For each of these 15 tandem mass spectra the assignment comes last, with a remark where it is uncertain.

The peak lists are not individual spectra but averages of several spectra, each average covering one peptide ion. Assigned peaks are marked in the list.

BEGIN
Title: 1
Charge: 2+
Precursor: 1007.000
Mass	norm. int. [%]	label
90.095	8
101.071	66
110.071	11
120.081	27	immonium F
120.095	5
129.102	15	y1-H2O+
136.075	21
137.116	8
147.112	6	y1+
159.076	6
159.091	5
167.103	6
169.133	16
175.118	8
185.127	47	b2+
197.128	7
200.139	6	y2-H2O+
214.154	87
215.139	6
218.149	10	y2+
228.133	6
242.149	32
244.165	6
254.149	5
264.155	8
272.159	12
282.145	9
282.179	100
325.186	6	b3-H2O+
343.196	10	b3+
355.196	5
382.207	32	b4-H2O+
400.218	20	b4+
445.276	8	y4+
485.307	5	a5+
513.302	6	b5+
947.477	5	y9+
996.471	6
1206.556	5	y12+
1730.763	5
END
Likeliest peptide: AIT[Carbamidomethyl]GIFFGSDTGNTENIAK, probability 0.99
Monoisotopic mass: 2011.9851 Da
Protein's organism: Escherichia coli

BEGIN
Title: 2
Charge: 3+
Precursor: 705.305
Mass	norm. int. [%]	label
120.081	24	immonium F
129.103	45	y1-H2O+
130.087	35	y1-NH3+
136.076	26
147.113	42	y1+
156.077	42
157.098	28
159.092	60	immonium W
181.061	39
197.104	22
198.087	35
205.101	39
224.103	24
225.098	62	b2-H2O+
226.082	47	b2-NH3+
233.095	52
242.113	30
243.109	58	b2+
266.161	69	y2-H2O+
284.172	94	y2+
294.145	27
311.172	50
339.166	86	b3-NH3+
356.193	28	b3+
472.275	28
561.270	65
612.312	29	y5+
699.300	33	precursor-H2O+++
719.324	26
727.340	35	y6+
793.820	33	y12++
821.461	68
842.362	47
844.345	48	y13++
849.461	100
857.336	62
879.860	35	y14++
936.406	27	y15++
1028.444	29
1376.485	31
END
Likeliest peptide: QNLATFC[Carbamidomethyl]QTWDDDNVHK and a sodium ion in place of a proton (+21.982 Da), position not fixed by the fragments, probability 0.99

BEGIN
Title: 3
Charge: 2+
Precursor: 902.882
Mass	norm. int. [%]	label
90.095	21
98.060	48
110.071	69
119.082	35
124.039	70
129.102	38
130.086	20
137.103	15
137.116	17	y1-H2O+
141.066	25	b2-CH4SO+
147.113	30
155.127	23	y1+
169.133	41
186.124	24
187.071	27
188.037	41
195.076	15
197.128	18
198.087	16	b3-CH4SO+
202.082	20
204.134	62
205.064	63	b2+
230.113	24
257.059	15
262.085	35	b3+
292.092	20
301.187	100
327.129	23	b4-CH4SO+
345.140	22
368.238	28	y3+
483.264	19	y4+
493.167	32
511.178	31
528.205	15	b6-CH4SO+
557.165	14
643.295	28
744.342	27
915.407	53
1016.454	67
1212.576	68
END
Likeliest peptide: GM[Oxidation]GESNPVTGNTC[Carboxymethyl]DNVK[Label:13C(6)15N(2)], probability 0.90
Monoisotopic mass: 1803.7495 Da
Protein's organism: Escherichia coli

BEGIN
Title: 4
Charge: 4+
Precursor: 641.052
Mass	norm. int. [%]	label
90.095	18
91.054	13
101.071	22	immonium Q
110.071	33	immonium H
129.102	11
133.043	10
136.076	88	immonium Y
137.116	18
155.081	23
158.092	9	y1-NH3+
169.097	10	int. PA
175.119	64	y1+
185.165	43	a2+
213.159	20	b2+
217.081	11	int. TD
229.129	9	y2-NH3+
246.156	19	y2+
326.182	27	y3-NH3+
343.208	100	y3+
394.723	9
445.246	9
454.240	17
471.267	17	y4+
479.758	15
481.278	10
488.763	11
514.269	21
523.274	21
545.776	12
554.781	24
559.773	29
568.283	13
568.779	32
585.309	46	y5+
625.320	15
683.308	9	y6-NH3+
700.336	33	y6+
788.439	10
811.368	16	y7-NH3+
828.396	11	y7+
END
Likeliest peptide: LVAM[Carbamidomethyl]GGIGHTSCLY[Carbamidomethyl]TDQDNQPAR, probability 0.40; or LVAMGGIGH[Carbamidomethyl]TSCLY[Carbamidomethyl]TDQDNQPAR, probability 0.35; or LVAMGGIGHTSCLY[Carbamidomethyl]TD[Carbamidomethyl]QDNQPAR, probability 0.05
These differ only in where the modification sits.
Protein's organism: Escherichia coli

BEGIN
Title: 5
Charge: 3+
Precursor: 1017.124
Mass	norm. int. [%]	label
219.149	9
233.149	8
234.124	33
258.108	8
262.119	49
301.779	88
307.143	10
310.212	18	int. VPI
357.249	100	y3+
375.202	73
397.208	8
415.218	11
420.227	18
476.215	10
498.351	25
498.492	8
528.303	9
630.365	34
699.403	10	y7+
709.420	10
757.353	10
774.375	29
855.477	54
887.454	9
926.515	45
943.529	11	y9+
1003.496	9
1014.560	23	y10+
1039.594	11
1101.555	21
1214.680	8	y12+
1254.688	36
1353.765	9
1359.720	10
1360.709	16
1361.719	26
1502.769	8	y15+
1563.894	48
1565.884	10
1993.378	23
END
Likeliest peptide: S[Phospho]EITESNGSSSMASVC[Carbamidomethyl]GASLALMDAGVPIK, probability 0.30; or SEIT[Phospho]ESNGSSSMASVC[Carbamidomethyl]GASLALMDAGVPIK, probability 0.10; or SEITES[Phospho]NGSSSMASVC[Carbamidomethyl]GASLALMDAGVPIK, probability 0.05
These differ only in where the modification sits.

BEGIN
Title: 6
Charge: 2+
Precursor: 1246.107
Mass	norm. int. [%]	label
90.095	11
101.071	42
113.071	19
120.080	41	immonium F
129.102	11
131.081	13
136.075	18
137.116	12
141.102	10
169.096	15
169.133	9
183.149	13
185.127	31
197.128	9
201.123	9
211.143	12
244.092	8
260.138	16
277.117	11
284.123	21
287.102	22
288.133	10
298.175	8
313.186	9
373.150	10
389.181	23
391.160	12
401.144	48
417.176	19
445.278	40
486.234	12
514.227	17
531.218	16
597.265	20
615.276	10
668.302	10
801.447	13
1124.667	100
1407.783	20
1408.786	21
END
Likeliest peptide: [Succinyl]-M[Oxidation]FENITAAPADPILGLADLFR[Succinyl], probability 0.60

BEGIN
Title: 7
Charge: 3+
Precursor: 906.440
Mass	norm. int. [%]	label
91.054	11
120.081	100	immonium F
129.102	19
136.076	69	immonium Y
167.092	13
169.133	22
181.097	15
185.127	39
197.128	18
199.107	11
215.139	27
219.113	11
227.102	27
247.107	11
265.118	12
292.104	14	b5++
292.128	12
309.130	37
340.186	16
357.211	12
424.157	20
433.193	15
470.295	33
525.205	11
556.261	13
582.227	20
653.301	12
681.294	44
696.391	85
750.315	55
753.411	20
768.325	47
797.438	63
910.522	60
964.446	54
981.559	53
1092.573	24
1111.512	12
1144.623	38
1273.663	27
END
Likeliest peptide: [Carboxymethyl]-NHDTGVSPVFAGGVEYAITPEIATR[Carboxymethyl], probability 0.60

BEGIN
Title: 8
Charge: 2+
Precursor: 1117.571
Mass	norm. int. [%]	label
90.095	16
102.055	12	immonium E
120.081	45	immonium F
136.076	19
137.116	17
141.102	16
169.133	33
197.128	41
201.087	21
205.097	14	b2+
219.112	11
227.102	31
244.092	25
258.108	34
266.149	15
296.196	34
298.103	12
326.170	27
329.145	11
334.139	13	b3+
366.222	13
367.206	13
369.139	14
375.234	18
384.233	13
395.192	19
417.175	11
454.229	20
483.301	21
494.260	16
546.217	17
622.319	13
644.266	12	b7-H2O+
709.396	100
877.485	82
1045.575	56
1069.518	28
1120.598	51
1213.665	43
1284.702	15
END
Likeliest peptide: FGQ[Deamidated]GEAAPVVAPAPAPAPEVQTK[Deamidated], probability 0.50; or FGQGEAAPVVAPAPAPAPEVQ[Deamidated]TK[Deamidated], probability 0.10
These differ only in where the modification sits.

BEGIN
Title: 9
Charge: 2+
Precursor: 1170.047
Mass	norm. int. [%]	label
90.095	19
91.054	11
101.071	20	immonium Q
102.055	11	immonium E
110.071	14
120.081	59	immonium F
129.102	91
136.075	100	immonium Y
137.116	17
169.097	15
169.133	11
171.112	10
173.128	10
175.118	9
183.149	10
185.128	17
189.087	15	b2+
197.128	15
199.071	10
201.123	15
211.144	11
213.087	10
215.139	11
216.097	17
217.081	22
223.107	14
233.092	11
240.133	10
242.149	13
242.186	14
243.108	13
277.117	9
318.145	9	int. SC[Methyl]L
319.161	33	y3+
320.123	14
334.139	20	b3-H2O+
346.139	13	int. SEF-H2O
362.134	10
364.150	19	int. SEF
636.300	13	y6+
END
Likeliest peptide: TSYSEFLSQLANQYASC[Methyl]LKGD, probability 0.60

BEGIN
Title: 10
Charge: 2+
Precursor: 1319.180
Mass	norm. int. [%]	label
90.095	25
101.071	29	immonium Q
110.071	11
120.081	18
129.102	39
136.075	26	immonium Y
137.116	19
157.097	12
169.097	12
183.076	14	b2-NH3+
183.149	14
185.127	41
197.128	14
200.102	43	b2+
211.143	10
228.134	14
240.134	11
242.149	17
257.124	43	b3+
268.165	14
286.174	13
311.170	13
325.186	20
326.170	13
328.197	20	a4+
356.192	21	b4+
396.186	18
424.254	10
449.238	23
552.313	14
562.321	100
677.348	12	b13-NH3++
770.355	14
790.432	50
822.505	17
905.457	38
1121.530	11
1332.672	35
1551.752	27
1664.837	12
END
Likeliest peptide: AQGVQLTAK[Carbamyl]LGYPITDDLDIYTR[Carbamyl], probability 0.60

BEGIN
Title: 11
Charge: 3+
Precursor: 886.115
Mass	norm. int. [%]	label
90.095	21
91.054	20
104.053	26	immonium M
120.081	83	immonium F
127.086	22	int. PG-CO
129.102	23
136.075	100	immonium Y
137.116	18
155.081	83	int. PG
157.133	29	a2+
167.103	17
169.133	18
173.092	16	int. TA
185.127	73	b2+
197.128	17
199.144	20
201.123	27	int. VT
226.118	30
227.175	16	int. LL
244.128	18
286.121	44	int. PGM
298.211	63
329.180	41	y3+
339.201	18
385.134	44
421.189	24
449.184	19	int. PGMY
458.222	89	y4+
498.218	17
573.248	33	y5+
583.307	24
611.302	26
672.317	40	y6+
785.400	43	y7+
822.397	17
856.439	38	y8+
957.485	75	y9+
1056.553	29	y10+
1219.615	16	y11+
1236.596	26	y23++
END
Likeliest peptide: AIFPNPNGDLLPGMYVTALVDEGSR[Label:13C(6)15N(4)], probability 0.90
Monoisotopic mass: 2655.3242 Da
Protein's organism: Escherichia coli

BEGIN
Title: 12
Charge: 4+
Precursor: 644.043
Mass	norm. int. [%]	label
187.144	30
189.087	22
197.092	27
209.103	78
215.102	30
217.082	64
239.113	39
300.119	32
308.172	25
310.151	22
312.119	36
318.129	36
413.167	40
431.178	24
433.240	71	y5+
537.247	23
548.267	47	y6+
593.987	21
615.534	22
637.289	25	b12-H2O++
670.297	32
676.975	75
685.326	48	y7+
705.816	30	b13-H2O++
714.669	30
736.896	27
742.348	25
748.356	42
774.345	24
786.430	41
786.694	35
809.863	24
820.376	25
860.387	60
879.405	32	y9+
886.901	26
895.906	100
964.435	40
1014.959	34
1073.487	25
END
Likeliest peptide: [Succinyl]-ATDTLTHATAHAHEHGHHDAGGTK, probability 0.60

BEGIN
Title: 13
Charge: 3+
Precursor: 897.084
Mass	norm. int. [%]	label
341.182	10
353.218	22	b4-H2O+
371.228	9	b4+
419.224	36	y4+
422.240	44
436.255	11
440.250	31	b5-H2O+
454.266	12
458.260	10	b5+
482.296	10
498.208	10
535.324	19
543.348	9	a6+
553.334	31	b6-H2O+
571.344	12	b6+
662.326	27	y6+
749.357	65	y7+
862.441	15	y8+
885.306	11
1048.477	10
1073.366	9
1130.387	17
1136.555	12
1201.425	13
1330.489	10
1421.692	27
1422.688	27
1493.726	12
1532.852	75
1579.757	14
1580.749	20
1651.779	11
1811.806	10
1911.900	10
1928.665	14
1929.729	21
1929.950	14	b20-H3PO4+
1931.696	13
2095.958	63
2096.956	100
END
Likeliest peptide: VASISLPTSC[Carbamidomethyl]ASAGT[Phospho]QCLISGWGNTK, probability 0.70; or VASISLPTSC[Carbamidomethyl]AS[Phospho]AGTQCLISGWGNTK, probability 0.10
These differ only in where the modification sits.

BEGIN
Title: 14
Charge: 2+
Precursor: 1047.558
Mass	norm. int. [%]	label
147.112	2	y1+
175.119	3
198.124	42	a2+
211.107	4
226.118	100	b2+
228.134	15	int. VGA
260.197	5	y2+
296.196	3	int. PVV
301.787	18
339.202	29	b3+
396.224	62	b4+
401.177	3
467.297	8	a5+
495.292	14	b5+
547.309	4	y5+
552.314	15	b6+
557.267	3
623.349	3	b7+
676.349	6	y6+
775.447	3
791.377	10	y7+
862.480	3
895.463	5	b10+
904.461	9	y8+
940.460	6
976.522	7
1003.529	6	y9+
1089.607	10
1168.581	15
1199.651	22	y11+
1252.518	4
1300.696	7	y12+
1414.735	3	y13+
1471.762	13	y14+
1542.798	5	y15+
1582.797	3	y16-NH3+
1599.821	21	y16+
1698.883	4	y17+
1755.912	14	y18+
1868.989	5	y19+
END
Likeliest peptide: [Carbamidomethyl]-PAIGVGAGNTPVVIDETADIK, probability 0.99
Monoisotopic mass: 2093.1004 Da
Protein's organism: Escherichia coli

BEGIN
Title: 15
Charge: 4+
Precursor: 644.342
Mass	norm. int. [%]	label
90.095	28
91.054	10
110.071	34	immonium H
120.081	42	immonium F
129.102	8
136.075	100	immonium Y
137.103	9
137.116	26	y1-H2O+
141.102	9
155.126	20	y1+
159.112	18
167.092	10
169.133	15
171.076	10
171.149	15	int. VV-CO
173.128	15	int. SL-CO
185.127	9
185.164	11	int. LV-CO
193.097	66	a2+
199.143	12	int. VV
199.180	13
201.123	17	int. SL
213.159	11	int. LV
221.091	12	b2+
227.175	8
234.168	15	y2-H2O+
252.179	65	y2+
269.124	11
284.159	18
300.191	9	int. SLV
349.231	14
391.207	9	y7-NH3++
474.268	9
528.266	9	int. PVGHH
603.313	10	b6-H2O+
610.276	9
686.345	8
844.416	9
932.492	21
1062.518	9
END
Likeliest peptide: GYTSLVVVPVGHHSVEDFNATLPK[Label:13C(6)15N(2)], probability 0.60

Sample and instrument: The sample was sourced from Escherichia coli. Fragmentation: HCD.